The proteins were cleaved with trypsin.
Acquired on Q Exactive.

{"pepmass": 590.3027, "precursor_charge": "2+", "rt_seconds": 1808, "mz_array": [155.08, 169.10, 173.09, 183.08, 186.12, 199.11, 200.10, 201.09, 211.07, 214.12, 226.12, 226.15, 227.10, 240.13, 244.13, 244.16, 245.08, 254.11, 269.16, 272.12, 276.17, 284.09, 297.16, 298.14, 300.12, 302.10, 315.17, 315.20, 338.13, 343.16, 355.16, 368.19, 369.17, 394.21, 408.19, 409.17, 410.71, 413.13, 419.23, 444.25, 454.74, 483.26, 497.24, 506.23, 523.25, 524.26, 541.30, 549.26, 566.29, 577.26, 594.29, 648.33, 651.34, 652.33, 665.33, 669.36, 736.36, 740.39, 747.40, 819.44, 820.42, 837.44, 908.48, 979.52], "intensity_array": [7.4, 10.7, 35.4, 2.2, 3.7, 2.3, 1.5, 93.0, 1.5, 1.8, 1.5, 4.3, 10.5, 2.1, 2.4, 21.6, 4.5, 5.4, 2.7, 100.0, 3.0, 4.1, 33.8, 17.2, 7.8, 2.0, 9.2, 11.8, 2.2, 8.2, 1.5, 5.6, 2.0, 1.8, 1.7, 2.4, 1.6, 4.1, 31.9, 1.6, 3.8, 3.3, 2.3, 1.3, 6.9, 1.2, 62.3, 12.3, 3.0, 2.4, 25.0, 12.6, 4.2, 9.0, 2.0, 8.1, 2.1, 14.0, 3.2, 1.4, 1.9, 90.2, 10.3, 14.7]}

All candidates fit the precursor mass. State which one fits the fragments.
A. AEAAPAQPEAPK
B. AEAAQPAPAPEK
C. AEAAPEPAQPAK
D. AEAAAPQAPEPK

Best fit: A
How many b and y ions match? 15 for A, 11 for B, 10 for C and 11 for D.

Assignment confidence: 0.99
Peak identities:
- 244.16: y2
- 315.20: y3
- 444.25: y4
- 541.30: y5
- 669.36: y6
- 740.39: y7
- 837.44: y8
- 419.23: y8++
- 908.48: y9
- 454.74: y9++
- 979.52: y10
- 201.09: b2
- 272.12: b3
- 343.16: b4
- 736.36: b8
- 226.15: y2-H2O
- 651.34: y6-H2O
- 652.33: y6-NH3
- 819.44: y8-H2O
- 820.42: y8-NH3
- 410.71: y8-NH3++
- 183.08: b2-H2O
- 254.11: b3-H2O
- 173.09: a2
- 244.13: a3
- 315.17: a4
- 169.10: AP internal
- 199.11: PE-CO internal
- 200.10: AQ internal
- 226.12: QP internal
- 227.10: PE internal
- 240.13: AAP internal
- 297.16: PAQ internal
- 355.16: QPE internal
- 368.19: APAQ internal
- 394.21: PAQP internal
- 594.29: PAQPEA internal